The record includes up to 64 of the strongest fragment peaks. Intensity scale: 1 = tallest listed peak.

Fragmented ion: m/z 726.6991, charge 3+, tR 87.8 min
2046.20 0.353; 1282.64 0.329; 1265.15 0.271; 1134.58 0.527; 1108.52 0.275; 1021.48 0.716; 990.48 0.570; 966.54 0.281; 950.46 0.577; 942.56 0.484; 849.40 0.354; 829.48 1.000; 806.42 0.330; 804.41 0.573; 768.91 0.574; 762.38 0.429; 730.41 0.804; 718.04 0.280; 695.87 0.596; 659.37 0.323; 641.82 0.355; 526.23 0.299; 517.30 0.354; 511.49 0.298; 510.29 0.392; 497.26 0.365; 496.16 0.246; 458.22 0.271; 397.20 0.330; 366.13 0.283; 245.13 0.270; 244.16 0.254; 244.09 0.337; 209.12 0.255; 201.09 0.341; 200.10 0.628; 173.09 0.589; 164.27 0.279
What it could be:
  AAGAGNEAAALFLATSGAHANHR (confidence 90%)
Formula: C92H144N32O30
Calculated mass: 2177.0726 Da
Explained intensity: 30%
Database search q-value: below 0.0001
Source protein: Rabankyrin-5 (Ankfy1, Q810B6)
Location: 465-487
Species: Mus musculus
Residues whose order the peaks leave open: A1-G3, A4-E7, A9-F12, G17-H19, A20-R23
Matched peaks: y4 497.26, y7 762.38, y8 849.40, y9 950.46, y10 1021.48, y11 1134.58, y15++ 768.91, y16++ 804.41, b3 200.10

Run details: Taxon: Mus musculus. Cleavage enzyme: trypsin. Tandem mass spectra were obtained on Orbitrap Exploris 480 by means of HCD fragmentation.